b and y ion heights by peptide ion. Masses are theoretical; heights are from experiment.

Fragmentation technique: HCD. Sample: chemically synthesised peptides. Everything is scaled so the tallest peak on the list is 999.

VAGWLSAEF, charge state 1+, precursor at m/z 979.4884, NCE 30
166.086: 60 (y1)
171.113: 150 (b2)
228.134: 380 (b3)
295.129: 150 (y2)
366.166: 70 (y3)
414.214: 999 (b4)
453.198: 80 (y4)
527.298: 599 (b5)
566.282: 160 (y5)
614.330: 170 (b6)
685.367: 220 (b7)
752.361: 40 (y6)
814.409: 160 (b8)

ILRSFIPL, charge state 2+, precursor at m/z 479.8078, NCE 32
229.155: 999 (y2)
383.277: 30 (b3)
470.309: 20 (b4)
617.377: 320 (b5)
730.461: 669 (b6)
732.440: 30 (y6)
845.524: 10 (y7)

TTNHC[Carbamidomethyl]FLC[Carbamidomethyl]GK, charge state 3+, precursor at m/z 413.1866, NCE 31
147.113: 190 (y1)
182.586: 40 (y3^2)
203.103: 130 (b2)
204.134: 500 (y2)
364.165: 999 (y3)
392.678: 50 (y6^2)
454.204: 20 (b4)
461.207: 789 (y7^2)
477.249: 460 (y4)
518.229: 430 (y8^2)
568.752: 370 (y9^2)
614.235: 50 (b5)
624.317: 400 (y5)
761.304: 40 (b6)
784.348: 679 (y6)
921.407: 170 (y7)

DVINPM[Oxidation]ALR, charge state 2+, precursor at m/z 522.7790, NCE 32
175.119: 60 (y1)
215.103: 549 (b2)
288.203: 20 (y2)
302.168: 390 (y5^2)
328.187: 110 (b3)
359.189: 50 (y6^2)
359.240: 50 (y3)
415.731: 10 (y7^2)
442.230: 20 (b4)
506.276: 30 (y4)
603.328: 999 (y5)
717.371: 629 (y6)
830.455: 330 (y7)

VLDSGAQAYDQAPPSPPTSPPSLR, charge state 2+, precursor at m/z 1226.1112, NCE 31
175.119: 20 (y1)
543.277: 20 (b6)
569.341: 170 (y5)
616.835: 50 (y12^2)
656.373: 40 (y6)
671.336: 40 (b7)
742.373: 70 (b8)
854.473: 50 (y8)
951.526: 360 (y9)
1020.463: 10 (b10)
1038.558: 30 (y10)
1135.611: 70 (y11)
1148.522: 20 (b11)
1219.559: 50 (b12)
1232.663: 999 (y12)
1303.700: 140 (y13)
1431.759: 60 (y14)
1546.786: 70 (y15)
1709.849: 60 (y16)
1780.886: 30 (y17)

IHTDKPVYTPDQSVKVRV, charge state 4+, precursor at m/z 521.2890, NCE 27
251.150: 652 (b2)
344.229: 43 (y6^2)
346.690: 43 (b6^2)
352.198: 43 (b3)
373.256: 43 (y3)
396.224: 174 (b7^2)
408.259: 304 (y7^2)
477.756: 87 (b8^2)
496.612: 261 (y13^3)
501.351: 174 (y4)
514.298: 912 (y9^2)
528.280: 87 (b9^2)
539.310: 130 (y14^3)
564.822: 348 (y10^2)
595.320: 87 (b5)
600.419: 43 (y5)
611.335: 999 (y16^3)
634.320: 87 (b11^2)
646.354: 478 (y11^2)
657.022: 174 (y17^3)
687.451: 43 (y6)
695.888: 87 (y12^2)
744.414: 304 (y13^2)
1027.589: 43 (y9)

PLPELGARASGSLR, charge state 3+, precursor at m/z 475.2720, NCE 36
175.119: 120 (y1)
211.144: 70 (b2)
432.257: 10 (y4)
437.746: 60 (y9^2)
494.288: 300 (y10^2)
519.289: 20 (y5)
558.810: 180 (y11^2)
590.326: 80 (y6)
607.345: 999 (b6)
663.878: 80 (y13^2)

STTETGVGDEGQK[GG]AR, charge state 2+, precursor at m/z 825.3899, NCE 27
175.119: 50 (y1)
189.087: 30 (b2)
246.156: 60 (y2)
290.135: 20 (b3)
419.177: 60 (b4)
488.294: 70 (y3)
520.225: 60 (b5)
537.270: 10 (y9^2)
565.781: 40 (y10^2)
577.246: 80 (b6)
616.305: 140 (y11^2)
673.374: 140 (y5)
676.315: 90 (b7)
680.826: 60 (y12^2)
731.350: 150 (y13^2)
733.336: 20 (b8)
781.874: 20 (y14^2)
802.417: 150 (y6)
848.363: 20 (b9)
917.444: 130 (y7)
974.465: 999 (y8)
977.406: 10 (b10)
1073.533: 170 (y9)
1130.555: 470 (y10)
1162.486: 10 (b12)
1231.603: 290 (y11)
1360.645: 50 (y12)
1404.624: 20 (b13)
1461.693: 30 (y13)
1475.661: 20 (b14)

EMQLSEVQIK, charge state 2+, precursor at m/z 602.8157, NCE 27
147.113: 110 (y1)
260.197: 90 (y2)
261.090: 80 (b2)
352.203: 30 (y6^2)
388.255: 120 (y3)
389.149: 190 (b3)
472.774: 90 (y8^2)
487.324: 180 (y4)
502.233: 50 (b4)
538.294: 40 (y9^2)
616.366: 220 (y5)
703.398: 999 (y6)
816.483: 559 (y7)
944.541: 230 (y8)